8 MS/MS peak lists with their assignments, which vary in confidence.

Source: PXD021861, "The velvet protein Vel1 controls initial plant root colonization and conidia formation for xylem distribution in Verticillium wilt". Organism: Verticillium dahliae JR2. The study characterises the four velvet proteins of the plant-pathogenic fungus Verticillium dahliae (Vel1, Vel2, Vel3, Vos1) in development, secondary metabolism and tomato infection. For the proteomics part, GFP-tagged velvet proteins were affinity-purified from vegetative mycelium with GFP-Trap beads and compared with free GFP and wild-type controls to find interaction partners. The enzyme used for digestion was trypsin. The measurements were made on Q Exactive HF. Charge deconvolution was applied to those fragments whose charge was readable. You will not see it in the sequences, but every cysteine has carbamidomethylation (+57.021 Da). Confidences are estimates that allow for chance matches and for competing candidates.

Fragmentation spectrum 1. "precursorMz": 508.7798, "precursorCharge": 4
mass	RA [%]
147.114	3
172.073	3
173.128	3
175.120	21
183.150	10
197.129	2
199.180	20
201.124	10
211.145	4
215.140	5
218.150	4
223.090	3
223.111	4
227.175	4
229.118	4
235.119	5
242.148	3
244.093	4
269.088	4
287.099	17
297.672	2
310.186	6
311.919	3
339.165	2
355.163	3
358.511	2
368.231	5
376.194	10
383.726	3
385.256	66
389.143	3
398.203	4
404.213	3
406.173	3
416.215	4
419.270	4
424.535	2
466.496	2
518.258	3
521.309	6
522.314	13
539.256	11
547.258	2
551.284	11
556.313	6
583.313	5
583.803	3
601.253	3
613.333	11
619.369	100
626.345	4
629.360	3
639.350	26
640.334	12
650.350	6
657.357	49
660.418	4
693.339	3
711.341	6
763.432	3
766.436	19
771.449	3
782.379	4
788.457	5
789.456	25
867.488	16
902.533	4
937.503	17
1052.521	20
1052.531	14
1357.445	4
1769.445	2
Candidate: AGIKGETPLIDGNFPHPIR
Probability: 0.99
Not ruled out: none close
Calculated mass: 2031.0902 Da
What each peak is: y5 619.369 | y3 385.256 | b7 657.357 | b7-H2O 639.350 | y1 175.120 | internal LI-CO 199.180 | y6 766.436 | y8 937.503 | internal DGN 287.099 | b9 867.488 | y9 1052.531 | y4 522.314 | b7-NH3 640.334 | internal ID-CO 201.124 | internal PL-CO 183.150 | b6 556.313 | y5^2+ 310.186 | internal PH 235.119 | y3-NH3 368.231 | y10^2+ 583.313 | internal PL 211.145 | internal LI 227.175 | internal ID 229.118 | internal KGET 416.215 | b3 242.148 | y9-NH3^2+ 518.258 | internal GN 172.073 | a7 629.360 | y6^2+ 383.726

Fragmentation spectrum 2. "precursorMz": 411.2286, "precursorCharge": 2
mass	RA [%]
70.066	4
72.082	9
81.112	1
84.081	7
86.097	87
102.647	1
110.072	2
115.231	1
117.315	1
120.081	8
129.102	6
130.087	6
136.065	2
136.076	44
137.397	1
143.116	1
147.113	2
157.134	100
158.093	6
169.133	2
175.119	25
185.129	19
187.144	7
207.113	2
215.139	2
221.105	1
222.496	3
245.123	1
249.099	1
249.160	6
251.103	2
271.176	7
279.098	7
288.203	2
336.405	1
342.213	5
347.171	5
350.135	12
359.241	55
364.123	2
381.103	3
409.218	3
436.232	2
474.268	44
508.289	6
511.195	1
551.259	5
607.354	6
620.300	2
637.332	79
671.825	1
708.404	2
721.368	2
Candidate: ALYDALR
Probability: 0.98
Not ruled out: none close
Calculated mass: 820.4443 Da
What each peak is: a2 157.134 | imm(L/I) 86.097 | y5 637.332 | y3 359.241 | imm(Y) 136.076 | y4 474.268 | y1 175.119 | b2 185.129 | internal YDA 350.135 | y2-NH3 271.176 | internal YD 279.098 | y1-NH3 158.093 | y3-NH3 342.213 | y2 288.203 | internal YD-CO 251.103 | y5-NH3 620.300

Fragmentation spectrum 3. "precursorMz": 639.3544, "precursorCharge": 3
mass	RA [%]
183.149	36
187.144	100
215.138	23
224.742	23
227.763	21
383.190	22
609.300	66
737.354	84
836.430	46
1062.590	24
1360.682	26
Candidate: TLLGLPIGDSIVQEYAAR
Probability: 0.60
Not ruled out: none close
What each peak is: a2 187.144 | y6 737.354 | y5 609.300 | y7 836.430 | b2 215.138 | internal PIGD 383.190

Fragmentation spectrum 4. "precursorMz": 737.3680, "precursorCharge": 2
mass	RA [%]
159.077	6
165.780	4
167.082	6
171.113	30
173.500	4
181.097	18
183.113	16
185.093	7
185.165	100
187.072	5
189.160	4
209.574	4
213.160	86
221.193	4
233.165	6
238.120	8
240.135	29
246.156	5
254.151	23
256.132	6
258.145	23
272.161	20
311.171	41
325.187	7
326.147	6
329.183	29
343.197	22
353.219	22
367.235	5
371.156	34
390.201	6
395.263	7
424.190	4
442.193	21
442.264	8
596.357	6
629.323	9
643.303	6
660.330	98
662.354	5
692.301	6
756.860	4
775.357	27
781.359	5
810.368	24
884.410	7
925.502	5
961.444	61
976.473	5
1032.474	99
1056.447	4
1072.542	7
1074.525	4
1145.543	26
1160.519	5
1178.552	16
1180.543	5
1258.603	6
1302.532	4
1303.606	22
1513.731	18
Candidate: AVSAIAWDPNNSTK
Probability: 0.99
Not ruled out: none close
Calculated mass: 1472.7260 Da
What each peak is: y9 1032.474 | y6 660.330 | y8 961.444 | b4-H2O 311.171 | b2 171.113 | b3-H2O 240.135 | b4 329.183 | y7 775.357 | y10 1145.543 | b3 258.145 | internal SAI-H2O 254.151 | internal SAIA 343.197 | y12 1303.606 | internal SAI 272.161 | b5 442.264 | y6-NH3 643.303 | internal PNN 326.147 | internal SA 159.077

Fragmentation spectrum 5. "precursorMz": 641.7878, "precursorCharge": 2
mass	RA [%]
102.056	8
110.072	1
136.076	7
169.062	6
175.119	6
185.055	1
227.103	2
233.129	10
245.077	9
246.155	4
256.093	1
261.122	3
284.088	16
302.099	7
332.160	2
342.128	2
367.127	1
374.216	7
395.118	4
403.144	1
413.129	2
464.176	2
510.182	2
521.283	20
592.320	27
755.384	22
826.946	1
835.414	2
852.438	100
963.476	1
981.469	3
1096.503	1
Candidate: EGDEPYAFQAR
Probability: 0.99
Not ruled out: none close
Calculated mass: 1281.5626 Da
What each peak is: y7 852.438 | y5 592.320 | y6 755.384 | y4 521.283 | b3-H2O 284.088 | internal PY-CO 233.129 | internal DE 245.077 | a1 102.056 | y3 374.216 | imm(Y) 136.076 | b3 302.099 | y1 175.119 | b2-H2O 169.062 | y2 246.155 | internal PY 261.122 | y7-NH3 835.414 | b4-H2O 413.129 | b5-H2O 510.182 | internal PYA 332.160 | internal DEP 342.128 | internal EP 227.103 | y8-H2O 963.476 | y9 1096.503

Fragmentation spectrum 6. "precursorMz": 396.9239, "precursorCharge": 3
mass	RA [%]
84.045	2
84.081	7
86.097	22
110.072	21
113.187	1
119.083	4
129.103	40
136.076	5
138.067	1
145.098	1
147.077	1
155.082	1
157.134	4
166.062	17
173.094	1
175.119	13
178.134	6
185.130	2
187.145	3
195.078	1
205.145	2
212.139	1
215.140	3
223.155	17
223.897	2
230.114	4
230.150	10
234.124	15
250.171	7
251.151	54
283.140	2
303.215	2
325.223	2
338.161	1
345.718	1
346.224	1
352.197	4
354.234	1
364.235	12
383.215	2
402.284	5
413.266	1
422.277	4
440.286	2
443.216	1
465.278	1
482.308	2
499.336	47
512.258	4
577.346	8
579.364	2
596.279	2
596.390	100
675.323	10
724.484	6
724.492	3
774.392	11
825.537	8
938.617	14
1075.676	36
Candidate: LHLTKPPVKR
Probability: 0.99
Not ruled out: none close
Calculated mass: 1187.7503 Da
What each peak is: y5 596.390 | b2 251.151 | y4 499.336 | y9 1075.676 | imm(L/I) 86.097 | imm(H) 110.072 | a2 223.155 | y8 938.617 | y1 175.119 | b3 364.235 | internal TK 230.150 | y7 825.537 | imm(K-NH3) 84.081 | y4^2+ 250.171 | y6 724.484 | y3 402.284 | internal KPPV 422.277 | internal HLT 352.197 | internal LT-CO 187.145 | internal LT 215.140 | y5-NH3 579.364 | y4-NH3 482.308 | y2 303.215 | internal PVK 325.223 | internal LTKP 440.286 | y7^2+ 413.266 | b3-H2O 346.224 | b4 465.278 | internal TK-H2O 212.139 | b6^2+ 345.718 | y6-NH3^2+ 354.234

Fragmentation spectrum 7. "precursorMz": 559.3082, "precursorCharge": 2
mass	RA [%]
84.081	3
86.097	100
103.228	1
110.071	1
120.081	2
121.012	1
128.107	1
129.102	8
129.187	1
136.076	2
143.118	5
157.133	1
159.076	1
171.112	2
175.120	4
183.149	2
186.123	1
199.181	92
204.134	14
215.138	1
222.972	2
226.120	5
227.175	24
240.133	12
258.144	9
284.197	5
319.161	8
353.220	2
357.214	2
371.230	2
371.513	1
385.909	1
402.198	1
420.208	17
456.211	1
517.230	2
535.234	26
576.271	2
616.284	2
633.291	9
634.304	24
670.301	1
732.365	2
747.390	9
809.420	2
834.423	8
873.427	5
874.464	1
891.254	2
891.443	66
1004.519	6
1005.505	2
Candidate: LLGSLVDTDGK
Probability: 0.99
Not ruled out: none close
Calculated mass: 1116.6027 Da
What each peak is: imm(L/I) 86.097 | a2 199.181 | y9 891.443 | y5 535.234 | y6 634.304 | b2 227.175 | y4 420.208 | y2 204.134 | internal LGS-H2O 240.133 | y7 747.390 | internal LGS 258.144 | y3 319.161 | y8 834.423 | y1-H2O 129.102 | y10 1004.519 | internal LG-CO 143.118 | y9-H2O 873.427 | b3 284.197 | imm(K-NH3) 84.081 | b4-H2O 353.220 | y5-H2O 517.230 | internal LG 171.112 | b4 371.230 | internal GSLV 357.214 | y2-H2O 186.123 | y4-H2O 402.198

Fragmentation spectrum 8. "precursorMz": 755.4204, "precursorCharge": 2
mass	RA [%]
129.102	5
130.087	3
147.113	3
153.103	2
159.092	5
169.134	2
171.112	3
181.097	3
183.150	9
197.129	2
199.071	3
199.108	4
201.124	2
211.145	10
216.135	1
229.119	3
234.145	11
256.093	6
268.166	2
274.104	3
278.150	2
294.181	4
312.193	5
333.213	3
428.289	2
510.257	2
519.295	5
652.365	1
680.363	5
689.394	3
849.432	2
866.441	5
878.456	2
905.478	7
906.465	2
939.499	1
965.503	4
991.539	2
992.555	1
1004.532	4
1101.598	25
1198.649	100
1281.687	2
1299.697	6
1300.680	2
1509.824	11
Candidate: LPTPPVSEGIWVSK
Probability: 0.99
Not ruled out: none close
Calculated mass: 1508.8239 Da
What each peak is: y11 1198.649 | y10 1101.598 | y2 234.145 | precursor 1509.824 | b2 211.145 | a2 183.150 | y8 905.478 | y12 1299.697 | internal SEG-H2O 256.093 | imm(W) 159.092 | b3 312.193 | y4 519.295 | y1-H2O 129.102 | internal PT 199.108 | y9 1004.532 | b3-H2O 294.181 | internal GI 171.112 | y6 689.394 | y3 333.213 | internal SEG 274.104 | y1 147.113 | internal PT-H2O 181.097 | y1-NH3 130.087 | b10 991.539 | internal PPVSE 510.257 | internal PV 197.129 | internal PV-CO 169.134 | b9 878.456 | y12-H2O 1281.687 | y2-H2O 216.135